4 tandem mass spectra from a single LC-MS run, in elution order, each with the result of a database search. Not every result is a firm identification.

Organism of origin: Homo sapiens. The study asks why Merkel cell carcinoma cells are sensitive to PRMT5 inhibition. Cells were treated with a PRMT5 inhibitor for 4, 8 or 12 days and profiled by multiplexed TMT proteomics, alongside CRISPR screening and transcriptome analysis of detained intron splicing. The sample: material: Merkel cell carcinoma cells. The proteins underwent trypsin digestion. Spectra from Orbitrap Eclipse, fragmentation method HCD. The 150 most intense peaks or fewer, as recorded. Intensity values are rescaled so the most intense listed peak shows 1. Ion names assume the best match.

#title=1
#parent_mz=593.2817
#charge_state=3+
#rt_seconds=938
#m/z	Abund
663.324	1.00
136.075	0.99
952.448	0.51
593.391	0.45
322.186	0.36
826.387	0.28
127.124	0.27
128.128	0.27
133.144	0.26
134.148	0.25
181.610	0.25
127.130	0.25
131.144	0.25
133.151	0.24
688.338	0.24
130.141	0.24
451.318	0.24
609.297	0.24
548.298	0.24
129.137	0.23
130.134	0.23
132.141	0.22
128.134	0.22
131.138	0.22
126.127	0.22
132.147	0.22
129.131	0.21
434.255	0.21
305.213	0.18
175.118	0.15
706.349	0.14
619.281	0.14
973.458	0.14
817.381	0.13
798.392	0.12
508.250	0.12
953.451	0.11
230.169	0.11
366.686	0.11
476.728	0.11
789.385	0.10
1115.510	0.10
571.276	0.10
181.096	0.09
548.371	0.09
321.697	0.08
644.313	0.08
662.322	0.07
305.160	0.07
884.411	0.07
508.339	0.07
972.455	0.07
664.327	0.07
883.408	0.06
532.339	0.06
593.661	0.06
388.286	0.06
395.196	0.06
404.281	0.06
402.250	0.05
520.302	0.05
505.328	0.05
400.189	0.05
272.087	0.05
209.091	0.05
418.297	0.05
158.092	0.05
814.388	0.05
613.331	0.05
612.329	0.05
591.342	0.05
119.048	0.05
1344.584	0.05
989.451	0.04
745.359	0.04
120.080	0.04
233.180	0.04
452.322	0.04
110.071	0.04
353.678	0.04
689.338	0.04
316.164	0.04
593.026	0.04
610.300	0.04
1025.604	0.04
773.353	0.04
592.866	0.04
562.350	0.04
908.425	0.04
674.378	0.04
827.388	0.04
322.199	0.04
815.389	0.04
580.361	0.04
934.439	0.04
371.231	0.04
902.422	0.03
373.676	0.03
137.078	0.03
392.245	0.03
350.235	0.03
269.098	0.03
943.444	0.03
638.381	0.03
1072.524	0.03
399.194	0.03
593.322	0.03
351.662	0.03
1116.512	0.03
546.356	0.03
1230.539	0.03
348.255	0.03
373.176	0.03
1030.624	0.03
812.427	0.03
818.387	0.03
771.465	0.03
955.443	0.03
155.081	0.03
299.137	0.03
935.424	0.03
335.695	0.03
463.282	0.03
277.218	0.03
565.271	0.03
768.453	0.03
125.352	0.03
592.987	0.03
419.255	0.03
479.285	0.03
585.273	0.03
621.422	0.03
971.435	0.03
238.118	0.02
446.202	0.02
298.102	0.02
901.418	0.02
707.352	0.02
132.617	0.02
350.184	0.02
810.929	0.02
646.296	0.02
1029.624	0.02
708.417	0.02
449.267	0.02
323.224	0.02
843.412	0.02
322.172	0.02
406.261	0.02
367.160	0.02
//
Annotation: y1+ +R at 175.12; y2+ +F at 322.19; y4+ +GE at 508.25; y5+ +T at 609.30; y6+ +P at 706.35; y6++ at 353.68; y7+ +T(-h2o) at 789.39; y7++ at 395.20; y8+ +Y at 952.45; y8++ at 476.73; y9+ +Y at 1115.51; y10+ +D at 1230.54; y11+ +N at 1344.58; b1+ +(tmtpro)-E at 434.26; b2+ +N at 548.30; b3+ +D at 663.32; b4+ +Y at 826.39; b5+ +Y at 989.45; y1-NH3+ at 158.09; y2-NH3+ at 305.16; y6-H2O+ at 688.34; y8-H2O+ at 934.44; y8-NH3+ at 935.42; b3-NH3+ at 646.30; b5-H2O+ at 971.44; a1+ at 406.26; a2+ at 520.30; a4+ at 798.39; internal-T(-h2o)P at 181.10; imm(F) at 120.08; imm(Y) at 136.08; whole tag at 305.21; tag reporter at 126.13; tag reporter at 127.12; tag reporter at 127.13; tag reporter at 128.13; tag reporter at 128.13; tag reporter at 129.13; tag reporter at 129.14; tag reporter at 130.13; tag reporter at 130.14; tag reporter at 131.14; tag reporter at 131.14; tag reporter at 132.14; tag reporter at 132.15; tag reporter at 133.14; tag reporter at 133.15; tag reporter at 134.15; imm(Y) 13C at 137.08; y5+ 13C at 610.30; b3+ 13C at 664.33; y6-H2O+ 13C at 689.34; y6+ 13C at 707.35; b4+ 13C at 827.39; y8+ 13C at 953.45; y9+ 13C at 1116.51
Likeliest peptide: (tmtpro)-ENDYYT(-h2o)PTGEFR (0.90)
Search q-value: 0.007; Measured neutral mass: 1776.823 Da; Residues the ladder does not order: G9-E10

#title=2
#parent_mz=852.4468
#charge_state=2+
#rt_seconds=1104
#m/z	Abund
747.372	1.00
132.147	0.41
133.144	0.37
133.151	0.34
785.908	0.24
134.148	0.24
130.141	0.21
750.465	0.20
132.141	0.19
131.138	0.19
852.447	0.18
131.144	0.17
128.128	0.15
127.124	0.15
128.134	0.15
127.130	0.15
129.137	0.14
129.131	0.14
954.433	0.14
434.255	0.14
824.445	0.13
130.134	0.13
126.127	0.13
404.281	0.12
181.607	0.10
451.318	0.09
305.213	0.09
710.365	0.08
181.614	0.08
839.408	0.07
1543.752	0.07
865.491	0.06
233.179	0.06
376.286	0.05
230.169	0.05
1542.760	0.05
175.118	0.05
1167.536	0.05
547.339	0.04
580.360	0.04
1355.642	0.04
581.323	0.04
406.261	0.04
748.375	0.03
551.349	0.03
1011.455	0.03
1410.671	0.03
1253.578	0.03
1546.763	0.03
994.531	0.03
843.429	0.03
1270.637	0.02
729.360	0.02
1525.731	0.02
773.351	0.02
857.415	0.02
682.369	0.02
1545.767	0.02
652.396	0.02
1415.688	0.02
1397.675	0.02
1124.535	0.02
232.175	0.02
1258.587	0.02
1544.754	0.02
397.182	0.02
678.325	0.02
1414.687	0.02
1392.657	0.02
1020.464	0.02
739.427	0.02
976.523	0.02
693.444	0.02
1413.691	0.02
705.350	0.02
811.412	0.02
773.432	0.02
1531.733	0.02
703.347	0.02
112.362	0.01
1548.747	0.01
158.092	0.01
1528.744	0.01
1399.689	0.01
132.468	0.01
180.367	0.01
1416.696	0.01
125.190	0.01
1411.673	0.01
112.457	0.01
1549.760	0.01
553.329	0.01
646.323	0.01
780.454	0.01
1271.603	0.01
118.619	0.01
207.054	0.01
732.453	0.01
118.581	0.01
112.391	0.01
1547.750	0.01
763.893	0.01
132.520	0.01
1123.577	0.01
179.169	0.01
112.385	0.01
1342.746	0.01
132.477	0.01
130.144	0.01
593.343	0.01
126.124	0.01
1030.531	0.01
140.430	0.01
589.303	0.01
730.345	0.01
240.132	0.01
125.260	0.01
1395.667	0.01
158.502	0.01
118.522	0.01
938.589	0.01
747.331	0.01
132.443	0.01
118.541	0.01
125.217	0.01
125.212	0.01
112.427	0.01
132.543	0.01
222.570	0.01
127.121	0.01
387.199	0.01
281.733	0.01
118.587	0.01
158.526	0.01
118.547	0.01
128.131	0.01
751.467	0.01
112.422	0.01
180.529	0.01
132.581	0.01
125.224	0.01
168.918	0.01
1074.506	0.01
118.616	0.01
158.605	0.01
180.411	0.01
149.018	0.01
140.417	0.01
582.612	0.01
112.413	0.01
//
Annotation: y1+ +K(tmtpro) at 451.32; y2+ +E at 580.36; y3+ +L at 693.44; y4+ +G at 750.47; y5+ +N(deam) at 865.49; y6+ +E at 994.53; y7+ +E at 1123.58; y8+ +F at 1270.64; b1+ +(tmtpro)-E at 434.26; b2+ +F at 581.32; b3+ +E at 710.37; b4+ +E at 839.41; b5+ +N(deam) at 954.43; b6+ +G at 1011.46; b7+ +L at 1124.54; b8+ +E at 1253.58; y4-H2O+ at 732.45; y6-H2O+ at 976.52; a1+ at 406.26; a2+ at 553.33; a3+ at 682.37; a4+ at 811.41; precursor++ at 852.45; whole tag at 305.21; tag reporter at 126.12; tag reporter at 126.13; tag reporter at 127.12; tag reporter at 127.12; tag reporter at 127.13; tag reporter at 128.13; tag reporter at 128.13; tag reporter at 128.13; tag reporter at 129.13; tag reporter at 129.14; tag reporter at 130.13; tag reporter at 130.14; tag reporter at 130.14; tag reporter at 131.14; tag reporter at 131.14; tag reporter at 132.14; tag reporter at 132.15; tag reporter at 133.14; tag reporter at 133.15; tag reporter at 134.15; y4+ 13C at 751.47
Likeliest peptide: (tmtpro)-EFEEN(deam)GLEK(tmtpro) (0.99)
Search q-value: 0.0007; Measured neutral mass: 1702.879 Da; Residues the ladder does not order: none

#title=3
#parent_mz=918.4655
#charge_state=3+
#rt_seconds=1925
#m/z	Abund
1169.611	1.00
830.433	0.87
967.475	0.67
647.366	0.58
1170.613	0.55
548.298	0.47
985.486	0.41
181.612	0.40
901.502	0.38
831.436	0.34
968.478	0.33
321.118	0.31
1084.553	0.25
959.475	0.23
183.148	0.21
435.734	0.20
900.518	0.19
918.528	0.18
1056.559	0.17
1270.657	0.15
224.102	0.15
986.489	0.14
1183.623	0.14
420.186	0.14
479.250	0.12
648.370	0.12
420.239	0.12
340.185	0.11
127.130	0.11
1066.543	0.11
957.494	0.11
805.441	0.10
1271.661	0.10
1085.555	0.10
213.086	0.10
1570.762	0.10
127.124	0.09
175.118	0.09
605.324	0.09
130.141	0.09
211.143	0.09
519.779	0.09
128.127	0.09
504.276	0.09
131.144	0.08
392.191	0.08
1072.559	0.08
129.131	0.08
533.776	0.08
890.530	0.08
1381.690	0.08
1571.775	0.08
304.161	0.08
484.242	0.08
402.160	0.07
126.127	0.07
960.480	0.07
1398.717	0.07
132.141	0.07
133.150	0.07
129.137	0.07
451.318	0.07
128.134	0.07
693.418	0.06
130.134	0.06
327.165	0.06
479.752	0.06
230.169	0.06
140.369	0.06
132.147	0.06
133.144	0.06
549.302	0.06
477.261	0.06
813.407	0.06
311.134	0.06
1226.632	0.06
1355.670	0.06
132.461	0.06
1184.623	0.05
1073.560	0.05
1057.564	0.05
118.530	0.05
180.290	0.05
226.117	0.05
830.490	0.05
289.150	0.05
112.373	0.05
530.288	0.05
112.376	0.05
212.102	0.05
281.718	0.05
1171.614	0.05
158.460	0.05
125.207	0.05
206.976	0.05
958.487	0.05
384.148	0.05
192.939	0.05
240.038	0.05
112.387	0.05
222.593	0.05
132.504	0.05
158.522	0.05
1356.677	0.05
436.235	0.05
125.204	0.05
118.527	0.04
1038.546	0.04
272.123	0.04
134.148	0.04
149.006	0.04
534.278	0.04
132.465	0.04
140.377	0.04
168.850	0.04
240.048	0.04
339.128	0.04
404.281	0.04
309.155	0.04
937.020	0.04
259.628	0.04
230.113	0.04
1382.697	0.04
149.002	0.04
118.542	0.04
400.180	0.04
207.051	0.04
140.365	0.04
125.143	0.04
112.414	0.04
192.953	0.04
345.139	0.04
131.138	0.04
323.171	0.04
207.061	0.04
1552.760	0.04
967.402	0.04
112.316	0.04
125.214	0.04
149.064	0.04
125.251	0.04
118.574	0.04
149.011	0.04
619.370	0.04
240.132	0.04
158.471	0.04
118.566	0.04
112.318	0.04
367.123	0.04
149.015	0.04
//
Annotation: y1+ +R at 175.12; y2+ +E at 304.16; y4+ +SI at 504.28; y5+ +T at 605.32; y7+ +PQ at 830.43; y8+ +E at 959.48; y9+ +I at 1072.56; y10+ +P at 1169.61; y11+ +T at 1270.66; y12+ +Q at 1398.72; y14+ +GD at 1570.76; b1+ +(tmtpro)-D at 420.24; b2+ +G at 477.26; b3+ +A at 548.30; b4+ +V at 647.37; b8+ at 985.49; b9+ +V at 1084.55; b10+ +V at 1183.62; b12+ +GD at 1355.67; y7-NH3+ at 813.41; y12-NH3+ at 1381.69; y14-H2O+ at 1552.76; b3-H2O+ at 530.29; b8-H2O+ at 967.48; b9-H2O+ at 1066.54; a4+ at 619.37; a8+ at 957.49; a9+ at 1056.56; internal-PI-CO at 183.15; internal-PI at 211.14; internal-QT-H2O at 212.10; internal-PQ at 226.12; internal-QT at 230.11; internal-VGD at 272.12; internal-QTP-H2O at 309.16; internal-QTP at 327.17; internal-N(-nh3)GPS at 339.13; internal-PIE at 340.19; internal-DQT at 345.14; internal-VGDQ at 400.18; internal-GDQT at 402.16; tag reporter at 126.13; tag reporter at 127.12; tag reporter at 127.13; tag reporter at 128.13; tag reporter at 128.13; tag reporter at 129.13; tag reporter at 129.14; tag reporter at 130.13; tag reporter at 130.14; tag reporter at 131.14; tag reporter at 131.14; tag reporter at 132.14; tag reporter at 132.15; tag reporter at 133.14; tag reporter at 133.15; tag reporter at 134.15; b3+ 13C at 549.30; b4+ 13C at 648.37; y7+ 13C at 831.44; y8+ 13C at 960.48; b8-H2O+ 13C at 968.48; b8+ 13C at 986.49; a9+ 13C at 1057.56; y9+ 13C at 1073.56; b9+ 13C at 1085.56; y10+ 13C at 1170.61; y10+ 13C2 at 1171.61; b10+ 13C at 1184.62; y11+ 13C at 1271.66; b12+ 13C at 1356.68; y12-NH3+ 13C at 1382.70; y14+ 13C at 1571.78
Likeliest peptide: (tmtpro)-DGAVN(-nh3)GPSVVGDQTPIEPQTSIER (0.70)
Measured neutral mass: 2752.375 Da

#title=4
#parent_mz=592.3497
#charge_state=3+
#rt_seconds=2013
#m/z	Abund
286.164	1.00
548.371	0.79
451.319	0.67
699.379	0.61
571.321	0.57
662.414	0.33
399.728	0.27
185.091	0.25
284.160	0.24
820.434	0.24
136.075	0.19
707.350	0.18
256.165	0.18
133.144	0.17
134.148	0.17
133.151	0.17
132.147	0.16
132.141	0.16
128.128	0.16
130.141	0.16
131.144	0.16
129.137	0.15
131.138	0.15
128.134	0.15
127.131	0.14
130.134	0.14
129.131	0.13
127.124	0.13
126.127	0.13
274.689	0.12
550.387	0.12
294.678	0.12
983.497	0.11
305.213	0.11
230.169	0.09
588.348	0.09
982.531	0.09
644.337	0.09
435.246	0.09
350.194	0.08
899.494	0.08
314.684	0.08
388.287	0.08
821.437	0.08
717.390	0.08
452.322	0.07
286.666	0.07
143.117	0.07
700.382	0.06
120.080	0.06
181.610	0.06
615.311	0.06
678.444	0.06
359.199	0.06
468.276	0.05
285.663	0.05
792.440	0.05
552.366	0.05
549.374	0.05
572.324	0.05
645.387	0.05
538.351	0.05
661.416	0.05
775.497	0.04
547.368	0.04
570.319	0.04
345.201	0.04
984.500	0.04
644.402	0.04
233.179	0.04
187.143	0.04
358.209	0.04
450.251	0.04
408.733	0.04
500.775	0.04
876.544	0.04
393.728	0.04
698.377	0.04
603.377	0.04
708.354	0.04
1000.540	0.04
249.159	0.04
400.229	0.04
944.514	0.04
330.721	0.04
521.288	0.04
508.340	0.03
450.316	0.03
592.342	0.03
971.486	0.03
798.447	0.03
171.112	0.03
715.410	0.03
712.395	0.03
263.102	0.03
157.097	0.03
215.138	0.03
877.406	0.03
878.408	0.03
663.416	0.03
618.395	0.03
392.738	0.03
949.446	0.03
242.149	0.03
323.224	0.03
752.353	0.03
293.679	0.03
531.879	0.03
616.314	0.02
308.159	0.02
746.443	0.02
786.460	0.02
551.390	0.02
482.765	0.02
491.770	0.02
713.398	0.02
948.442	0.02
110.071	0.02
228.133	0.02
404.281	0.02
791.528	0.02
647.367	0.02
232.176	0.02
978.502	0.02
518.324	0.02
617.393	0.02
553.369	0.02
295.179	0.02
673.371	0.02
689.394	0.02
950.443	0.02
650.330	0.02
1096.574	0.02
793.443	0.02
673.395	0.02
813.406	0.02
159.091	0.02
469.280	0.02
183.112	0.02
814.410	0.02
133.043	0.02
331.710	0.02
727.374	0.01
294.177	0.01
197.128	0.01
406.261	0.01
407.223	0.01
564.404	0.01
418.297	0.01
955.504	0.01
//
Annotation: y1+ +K(tmtpro) at 451.32; y2+ +V at 550.39; y3+ +Q at 678.44; y4+ +L at 791.53; b1+ +(tmtpro)-T at 406.26; b2+ +D at 521.29; b3+ +E at 650.33; b4+ +G at 707.35; b5+ +I at 820.43; b6+ +Y at 983.50; b7+ +L at 1096.57; y3-NH3+ at 661.42; a5+ at 792.44; a6+ at 955.50; imm(Y) at 136.08; whole tag at 305.21; tag reporter at 126.13; tag reporter at 127.12; tag reporter at 127.13; tag reporter at 128.13; tag reporter at 128.13; tag reporter at 129.13; tag reporter at 129.14; tag reporter at 130.13; tag reporter at 130.14; tag reporter at 131.14; tag reporter at 131.14; tag reporter at 132.14; tag reporter at 132.15; tag reporter at 133.14; tag reporter at 133.15; tag reporter at 134.15; y1+ 13C at 452.32; y2+ 13C at 551.39; y3-NH3+ 13C at 662.41; y3-NH3+ 13C2 at 663.42; b4+ 13C at 708.35; a5+ 13C at 793.44; b5+ 13C at 821.44; b6+ 13C at 984.50
Likeliest peptide: (tmtpro)-TDEGIYLQVK(tmtpro) with an M+1 precursor (0.90)
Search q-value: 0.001; Measured neutral mass: 1774.027 Da (M+1 peak); Residues the ladder does not order: none